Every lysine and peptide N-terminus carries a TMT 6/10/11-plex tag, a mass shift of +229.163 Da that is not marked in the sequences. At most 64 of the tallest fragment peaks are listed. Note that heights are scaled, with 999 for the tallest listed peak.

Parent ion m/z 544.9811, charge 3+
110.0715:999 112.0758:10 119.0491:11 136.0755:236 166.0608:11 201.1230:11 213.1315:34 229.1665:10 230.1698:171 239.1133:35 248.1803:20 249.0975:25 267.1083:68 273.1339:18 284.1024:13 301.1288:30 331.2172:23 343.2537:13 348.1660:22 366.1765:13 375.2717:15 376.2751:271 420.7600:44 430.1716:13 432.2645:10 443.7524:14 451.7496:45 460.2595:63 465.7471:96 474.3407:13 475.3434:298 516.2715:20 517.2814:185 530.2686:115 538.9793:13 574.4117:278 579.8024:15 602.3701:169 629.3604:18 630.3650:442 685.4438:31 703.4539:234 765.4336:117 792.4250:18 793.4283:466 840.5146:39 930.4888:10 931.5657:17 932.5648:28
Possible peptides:
1) TEGLYHEVVK | 99%
Mods: only the fixed ones
Formula: C69[13C]8H123N15[15N]2O21
Intensity explained: 93%
Cleavages seen: 9 of 9
Protein match: [histone H3]-lysine(4) N-trimethyltransferase (SMYD1, A0A3Q2I5T8)
Location: 382-391
Organism: Equus caballus
Measured neutral mass: 1631.921 Da
Identified fragments:
y1: 376.2751
y2: 475.3434
y3: 574.4117
y4: 703.4539
y5: 840.5146
y5(2+): 420.7600
b1: 331.2172
b2: 460.2595
b3: 517.2814
b4: 630.3650
b5: 793.4283
b6: 930.4888
b6(2+): 465.7471
b7(2+): 530.2686
b8(2+): 579.8024
y4-H2O: 685.4438
a2: 432.2645
a4: 602.3701
a5: 765.4336
parent-H2O(3+): 538.9793
internal HE-CO: 239.1133
internal HE-H2O: 249.0975
internal HE: 267.1083
internal YH-CO: 273.1339
internal YH: 301.1288
internal HEV-H2O: 348.1660
internal HEV: 366.1765
internal YHE: 430.1716
imm H: 110.0715
imm Y: 136.0755
whole tag: 230.1698

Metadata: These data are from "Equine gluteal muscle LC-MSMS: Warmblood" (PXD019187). Sample organism: Equus caballus. Recorded for this sample: strain: Warmblood; material: gluteus medius muscle; mixed groups: myofibrillar myopathy and control horses in one TMT10 set; extract: RIPA buffer protein extract, tryptic peptides. Proteins were cut into peptides with trypsin. Instrument: Q Exactive HF.